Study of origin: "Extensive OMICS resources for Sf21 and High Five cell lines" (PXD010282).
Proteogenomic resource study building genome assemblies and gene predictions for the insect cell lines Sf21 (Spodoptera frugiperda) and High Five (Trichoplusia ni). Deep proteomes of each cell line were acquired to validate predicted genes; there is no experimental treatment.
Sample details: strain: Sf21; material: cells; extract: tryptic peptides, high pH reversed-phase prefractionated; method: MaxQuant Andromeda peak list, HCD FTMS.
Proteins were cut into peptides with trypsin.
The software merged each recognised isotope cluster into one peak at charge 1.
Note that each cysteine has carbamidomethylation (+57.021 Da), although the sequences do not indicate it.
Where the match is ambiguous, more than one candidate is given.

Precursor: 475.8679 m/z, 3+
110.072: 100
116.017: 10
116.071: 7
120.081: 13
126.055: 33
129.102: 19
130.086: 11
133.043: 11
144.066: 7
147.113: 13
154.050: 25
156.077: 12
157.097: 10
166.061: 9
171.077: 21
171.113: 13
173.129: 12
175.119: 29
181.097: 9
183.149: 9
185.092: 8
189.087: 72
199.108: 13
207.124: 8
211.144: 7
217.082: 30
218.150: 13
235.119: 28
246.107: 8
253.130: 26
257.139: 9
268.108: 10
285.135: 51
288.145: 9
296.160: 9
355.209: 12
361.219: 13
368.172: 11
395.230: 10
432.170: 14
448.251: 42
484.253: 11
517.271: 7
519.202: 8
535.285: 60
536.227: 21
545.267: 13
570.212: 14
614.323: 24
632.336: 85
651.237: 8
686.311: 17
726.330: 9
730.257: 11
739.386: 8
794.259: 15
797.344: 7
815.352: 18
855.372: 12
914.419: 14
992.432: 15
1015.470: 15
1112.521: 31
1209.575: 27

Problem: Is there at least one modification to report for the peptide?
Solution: Modified: yes (oxidation on M3).

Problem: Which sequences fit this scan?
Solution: FHM[+15.9949]SCDPSSSVR
Est. probability: 99%

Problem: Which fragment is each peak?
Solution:
  110.072 imm(H)
  120.081 imm(F)
  133.043 imm(C(cam))
  175.119 y_1
  257.139 a_2
  285.135 b_2
  361.219 y_3
  368.172 b_3-CH4SO
  432.170 b_3
  448.251 y_4
  517.271 y_5-H2O
  519.202 b_4
  535.285 y_5
  614.323 y_6-H2O
  632.336 y_6
  730.257 b_6-CH4SO
  794.259 b_6